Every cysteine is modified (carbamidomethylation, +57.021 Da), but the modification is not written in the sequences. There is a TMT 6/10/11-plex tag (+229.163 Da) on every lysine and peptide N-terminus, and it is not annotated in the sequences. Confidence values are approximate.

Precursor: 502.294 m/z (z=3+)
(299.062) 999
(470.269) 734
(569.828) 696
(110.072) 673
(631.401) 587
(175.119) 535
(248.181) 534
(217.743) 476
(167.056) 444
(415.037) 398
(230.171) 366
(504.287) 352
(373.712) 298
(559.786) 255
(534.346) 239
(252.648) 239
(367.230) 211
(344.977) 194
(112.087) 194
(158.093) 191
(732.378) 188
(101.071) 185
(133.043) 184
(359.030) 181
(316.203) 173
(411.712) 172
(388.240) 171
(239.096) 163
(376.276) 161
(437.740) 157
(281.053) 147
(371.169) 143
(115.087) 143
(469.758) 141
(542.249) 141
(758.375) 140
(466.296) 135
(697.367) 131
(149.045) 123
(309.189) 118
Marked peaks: y8²⁺ 569.828, imm H 110.072, y4 631.401, whole tag 230.171, b2 504.287, b4²⁺ 373.712, y3 534.346, b2²⁺ 252.648, b1 367.230, imm Q 101.071, y4²⁺ 316.203, y1 376.276, b5²⁺ 437.740, b3²⁺ 309.189
Plausible peptides:
- HHLEQPGTK | 99%
Modified residues: only the fixed ones
Theoretical neutral mass: 1503.8564 Da
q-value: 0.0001
Source protein: Coiled-coil glutamate-rich protein 2 (Ccer2, M0R3Q4)
Protein positions: 229-237
Organism: Rattus norvegicus
Stretches of unproven order: G7-T8

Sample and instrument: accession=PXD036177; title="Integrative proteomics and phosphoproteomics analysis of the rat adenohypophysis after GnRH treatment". In terms of species, the sample is from Rattus norvegicus. The digesting enzyme was trypsin. Fragment spectra were generated by HCD and measured on Q Exactive HF.